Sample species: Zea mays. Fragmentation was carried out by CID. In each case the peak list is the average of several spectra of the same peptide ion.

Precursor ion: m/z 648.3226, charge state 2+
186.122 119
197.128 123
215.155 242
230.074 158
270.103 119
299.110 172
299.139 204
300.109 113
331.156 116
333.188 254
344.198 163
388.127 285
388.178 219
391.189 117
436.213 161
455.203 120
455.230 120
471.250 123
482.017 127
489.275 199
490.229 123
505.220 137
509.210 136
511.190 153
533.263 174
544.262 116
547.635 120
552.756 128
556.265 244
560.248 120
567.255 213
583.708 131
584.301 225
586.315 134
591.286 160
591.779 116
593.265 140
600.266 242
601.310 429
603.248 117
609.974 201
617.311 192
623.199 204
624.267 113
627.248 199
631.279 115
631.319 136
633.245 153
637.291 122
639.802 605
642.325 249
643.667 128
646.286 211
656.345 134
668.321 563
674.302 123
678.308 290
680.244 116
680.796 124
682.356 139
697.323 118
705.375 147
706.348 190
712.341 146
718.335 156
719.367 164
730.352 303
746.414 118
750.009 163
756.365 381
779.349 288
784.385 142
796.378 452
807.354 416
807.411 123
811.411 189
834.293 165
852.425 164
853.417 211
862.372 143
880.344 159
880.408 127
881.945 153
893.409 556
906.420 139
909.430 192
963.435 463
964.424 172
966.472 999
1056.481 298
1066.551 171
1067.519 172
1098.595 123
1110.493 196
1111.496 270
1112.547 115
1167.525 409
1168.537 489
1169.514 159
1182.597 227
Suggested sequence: KGFGVESFGPDR - 99%
Modifications: none; Elemental formula: C58H86N16O18; Monoisotopic mass: 1294.6306 Da; Intensity explained: 27%; Residues whose order the peaks leave open: P10-R12
Annotated peaks: 591.286 -> y5+ | 678.308 -> y6+ | 807.354 -> y7+ | 906.420 -> y8+ | 963.435 -> y9+ | 1110.493 -> y10+ | 1167.525 -> y11+ | 186.122 -> b2+ | 333.188 -> b3+ | 489.275 -> b5+ | 852.425 -> b8+ | 909.430 -> b9+ | 455.230 -> b9++ | 331.156 -> y6-NH3++ | 471.250 -> b5-H2O+ | 601.310 -> b6-NH3+ | 552.756 -> b11-NH3++ | 639.802 -> parent-NH3++ | 270.103 -> int. GPD | 964.424 -> y9+ iso1 | 1111.496 -> y10+ iso1 | 1168.537 -> y11+ iso1